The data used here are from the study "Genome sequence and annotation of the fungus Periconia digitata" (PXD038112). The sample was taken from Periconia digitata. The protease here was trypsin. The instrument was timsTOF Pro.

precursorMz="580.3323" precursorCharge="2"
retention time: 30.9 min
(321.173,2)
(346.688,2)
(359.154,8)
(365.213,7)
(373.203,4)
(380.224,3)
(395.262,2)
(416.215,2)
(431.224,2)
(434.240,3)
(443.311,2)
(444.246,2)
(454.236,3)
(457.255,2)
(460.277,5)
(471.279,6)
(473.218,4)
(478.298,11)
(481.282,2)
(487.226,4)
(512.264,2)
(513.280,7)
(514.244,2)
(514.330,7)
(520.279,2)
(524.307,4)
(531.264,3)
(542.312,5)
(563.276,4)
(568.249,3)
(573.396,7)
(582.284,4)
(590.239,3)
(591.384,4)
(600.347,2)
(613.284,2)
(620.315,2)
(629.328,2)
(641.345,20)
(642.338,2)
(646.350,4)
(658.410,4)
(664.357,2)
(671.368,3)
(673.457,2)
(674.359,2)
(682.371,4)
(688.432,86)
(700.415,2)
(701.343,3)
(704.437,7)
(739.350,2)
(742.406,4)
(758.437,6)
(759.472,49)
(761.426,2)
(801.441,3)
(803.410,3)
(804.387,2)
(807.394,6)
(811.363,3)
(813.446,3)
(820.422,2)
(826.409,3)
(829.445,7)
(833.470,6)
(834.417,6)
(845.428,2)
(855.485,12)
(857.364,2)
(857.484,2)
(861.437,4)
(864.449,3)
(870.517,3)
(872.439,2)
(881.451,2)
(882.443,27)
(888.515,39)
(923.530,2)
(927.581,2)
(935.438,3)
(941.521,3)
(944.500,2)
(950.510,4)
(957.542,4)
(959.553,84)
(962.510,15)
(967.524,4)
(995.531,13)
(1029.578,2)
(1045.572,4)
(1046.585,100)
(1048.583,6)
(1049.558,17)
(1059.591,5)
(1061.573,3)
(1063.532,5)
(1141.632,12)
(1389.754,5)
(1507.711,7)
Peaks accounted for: 365.213 is y3 +FAK; 478.298 is y4 +L; 591.384 is y5 +I; 688.432 is y6 +P; 759.472 is y7 +A; 888.515 is y8 +E; 959.553 is y9 +A; 1046.585 is y10 +S; 682.371 is b7; 870.517 is y8-18; 471.279 is y9-18(2+); 454.236 is b5-18; 664.357 is b7-18; 359.154 is int SAEA; 395.262 is int APIL
First choice: ISAEAPILFAK
ID confidence: very high
Modifications: none
Molecular formula: C55H90N12O15
Bonds covered: 8 of 10
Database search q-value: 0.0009
Source protein: Core Histone H2A/H2B/H3 domain-containing protein (PDIGIT_LOCUS6297, A0A9W4XIJ8)
Protein's organism: Periconia digitata